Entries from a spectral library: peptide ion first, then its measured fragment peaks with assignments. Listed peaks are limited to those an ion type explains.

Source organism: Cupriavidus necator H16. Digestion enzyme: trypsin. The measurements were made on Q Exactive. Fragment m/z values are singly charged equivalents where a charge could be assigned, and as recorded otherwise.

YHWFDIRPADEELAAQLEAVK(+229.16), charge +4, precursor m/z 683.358
101.0721	20	imm Q
102.0561	19	imm E
110.0725	27	imm H
120.0819	38	imm F
136.0768	31	imm Y
141.1032	9	internal PA-CO
159.0930	13	imm W
169.0985	8	internal PA
200.1047	10	internal AQ
215.1406	12	internal EL-CO
229.1203	8	internal DI
230.1721	48	whole tag
243.1358	16	internal EL
273.1363	11	a2
301.1319	85	b2
376.2783	100	y1
475.3469	48	y2
487.2104	13	b3
546.3842	57	y3
675.4274	29	y4
788.5096	12	y5
1430.6515	9	b11
1559.6995	58	b12
1672.7832	34	b13
1743.8203	27	b14
1814.8508	10	b15
Confidence: 99%